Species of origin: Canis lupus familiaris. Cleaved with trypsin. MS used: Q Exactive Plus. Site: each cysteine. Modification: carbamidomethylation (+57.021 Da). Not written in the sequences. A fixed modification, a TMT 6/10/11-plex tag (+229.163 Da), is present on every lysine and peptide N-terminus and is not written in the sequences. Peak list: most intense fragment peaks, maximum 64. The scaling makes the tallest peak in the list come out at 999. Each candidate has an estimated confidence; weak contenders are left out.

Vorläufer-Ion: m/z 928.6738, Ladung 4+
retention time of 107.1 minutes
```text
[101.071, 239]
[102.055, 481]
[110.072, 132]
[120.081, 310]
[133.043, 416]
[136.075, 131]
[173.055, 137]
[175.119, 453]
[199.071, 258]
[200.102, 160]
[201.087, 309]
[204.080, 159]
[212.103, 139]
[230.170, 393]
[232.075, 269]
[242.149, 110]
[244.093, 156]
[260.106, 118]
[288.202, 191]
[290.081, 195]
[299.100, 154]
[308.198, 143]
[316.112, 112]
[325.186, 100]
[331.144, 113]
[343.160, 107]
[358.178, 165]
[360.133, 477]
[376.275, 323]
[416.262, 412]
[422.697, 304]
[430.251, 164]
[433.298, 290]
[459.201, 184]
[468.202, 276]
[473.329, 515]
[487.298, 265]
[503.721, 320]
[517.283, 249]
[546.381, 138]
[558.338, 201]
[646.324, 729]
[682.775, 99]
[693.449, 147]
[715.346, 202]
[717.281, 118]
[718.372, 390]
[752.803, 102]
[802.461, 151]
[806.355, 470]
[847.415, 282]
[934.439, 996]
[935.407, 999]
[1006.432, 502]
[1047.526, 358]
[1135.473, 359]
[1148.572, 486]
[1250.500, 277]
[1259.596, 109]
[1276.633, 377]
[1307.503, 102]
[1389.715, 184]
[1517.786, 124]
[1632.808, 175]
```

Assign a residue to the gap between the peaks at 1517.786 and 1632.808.
The separation is 115.022, consistent with aspartate (D) at residue mass 115.027.

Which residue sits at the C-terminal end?
Arginine [R].

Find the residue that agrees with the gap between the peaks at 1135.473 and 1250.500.
Here the gap is 115.027, a match for aspartate (D) with its residue mass of 115.027.

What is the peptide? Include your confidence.
EASECEAEDGGSAVCAQVDGALQTLSECAAGALR
Chance of being right: 99%

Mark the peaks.
Imm-Q 101.071
Imm-E 102.055
Imm-C(cam) 133.043
int. DG 173.055
y1+ 175.119
int. AQ 200.102
int. EA 201.087
int. CA-CO 204.080
intact tag 230.170
int. CA 232.075
int. LQ 242.149
int. DGA 244.093
int. VC 260.106
y2+ 288.202
int. EC 290.081
int. AED 316.112
int. AVC 331.144
int. QVD 343.160
int. CAQ 360.133
y4+ 416.262
b2+ 430.251
int. VCAQ 459.201
y5+ 487.298
b3+ 517.283
y6+ 558.338
b4+ 646.324
y7+ 718.372
b5+ 806.355
y8+ 847.415
y9+ 934.439
b6+ 935.407
b7+ 1006.432
y10+ 1047.526
b8+ 1135.473
y11+ 1148.572
b9+ 1250.500
y12-NH3+ 1259.596
y12+ 1276.633
y13+ 1389.715
y15+ 1517.786
y16+ 1632.808

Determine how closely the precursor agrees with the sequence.
Theoretical m/z 928.6738; mass error 0.0 ppm.

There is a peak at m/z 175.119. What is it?
The peak at m/z 175.119 belongs to y1+, i.e. the last residue (R), charge 1+.

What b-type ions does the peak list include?
b2, b3, b4, b5, b6, b7, b8 and b9.